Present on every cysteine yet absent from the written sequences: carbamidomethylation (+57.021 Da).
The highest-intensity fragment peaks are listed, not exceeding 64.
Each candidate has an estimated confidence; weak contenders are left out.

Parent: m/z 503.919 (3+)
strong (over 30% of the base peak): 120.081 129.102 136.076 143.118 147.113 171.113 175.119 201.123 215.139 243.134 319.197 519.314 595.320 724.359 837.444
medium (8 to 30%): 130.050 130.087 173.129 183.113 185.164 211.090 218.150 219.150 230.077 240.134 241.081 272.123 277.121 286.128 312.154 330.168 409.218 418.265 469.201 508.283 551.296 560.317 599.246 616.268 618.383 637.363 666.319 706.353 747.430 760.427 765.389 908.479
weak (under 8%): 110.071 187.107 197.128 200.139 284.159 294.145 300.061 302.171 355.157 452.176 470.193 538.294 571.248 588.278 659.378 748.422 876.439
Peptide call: EKDNFEEVTVTAK 99%
PTMs: none
Observed mass: 1508.735 Da
Stretches of unproven order: E1-E6
Explained peaks:
120.081	imm F
129.102	y1-H2O
130.087	y1-NH3
147.113	y1
200.139	y2-H2O
201.123	y2-NH3
218.150	y2
240.134	b2-H2O
302.171	y3-NH3
312.154	int(EVT-H2O)
319.197	y3
330.168	int(EVT)
355.157	b3-H2O
418.265	y4
469.201	b4-H2O
519.314	y5
616.268	b5-H2O
618.383	y6
747.430	y7
748.422	y7 iso1

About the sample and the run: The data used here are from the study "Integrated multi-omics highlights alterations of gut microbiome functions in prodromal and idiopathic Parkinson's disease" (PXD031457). The sample: organism: human gut metagenome; material: feces. The enzyme used for digestion was trypsin. MS instrument: Q Exactive HF.